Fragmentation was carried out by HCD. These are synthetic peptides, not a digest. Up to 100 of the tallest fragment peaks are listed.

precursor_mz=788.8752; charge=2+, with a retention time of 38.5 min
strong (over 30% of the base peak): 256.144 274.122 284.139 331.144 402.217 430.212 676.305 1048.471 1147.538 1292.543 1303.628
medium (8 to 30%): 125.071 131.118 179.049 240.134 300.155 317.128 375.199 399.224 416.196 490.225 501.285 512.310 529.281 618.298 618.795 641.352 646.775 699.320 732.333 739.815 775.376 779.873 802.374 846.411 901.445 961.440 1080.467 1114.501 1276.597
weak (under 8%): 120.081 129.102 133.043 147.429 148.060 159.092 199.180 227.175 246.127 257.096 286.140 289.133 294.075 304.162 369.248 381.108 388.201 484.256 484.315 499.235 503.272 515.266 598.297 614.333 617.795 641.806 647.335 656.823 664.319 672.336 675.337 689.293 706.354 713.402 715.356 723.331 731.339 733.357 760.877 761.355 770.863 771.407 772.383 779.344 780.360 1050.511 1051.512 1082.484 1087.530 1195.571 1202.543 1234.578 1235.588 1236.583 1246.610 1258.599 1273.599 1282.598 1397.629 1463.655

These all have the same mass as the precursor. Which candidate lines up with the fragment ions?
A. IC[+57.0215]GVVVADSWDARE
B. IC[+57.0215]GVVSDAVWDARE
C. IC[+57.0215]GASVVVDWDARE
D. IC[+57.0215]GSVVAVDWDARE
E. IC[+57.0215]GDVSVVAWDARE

It is B, IC[+57.0215]GVVSDAVWDARE. The b and y ions that match come to 20 for A, 25 for B, 16 for C, 17 for D and 18 for E.

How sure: very high
Annotated peaks: {"133.04": "C(cam) immonium", "148.06": "y1", "159.09": "W immonium", "246.13": "a2", "274.12": "b2", "286.14": "internal DAV", "304.16": "y2", "317.13": "internal C[+57.0215]GV", "331.14": "b3", "375.20": "y3", "402.22": "a4", "416.20": "internal C[+57.0215]GVV", "430.21": "b4", "490.23": "y4", "501.29": "a5", "529.28": "b5", "598.30": "b6-H2O", "676.31": "y5", "715.36": "b13^2", "723.33": "y13-H2O^2", "731.34": "b7", "732.33": "y13^2", "775.38": "y6", "779.87": "parent-H2O^2", "780.36": "parent-NH3^2", "802.37": "b8", "846.41": "y7", "901.45": "b9", "961.44": "y8", "1048.47": "y9", "1087.53": "b10", "1147.54": "y10", "1202.54": "b11", "1246.61": "y11", "1273.60": "b12", "1303.63": "y12", "1463.66": "y13"}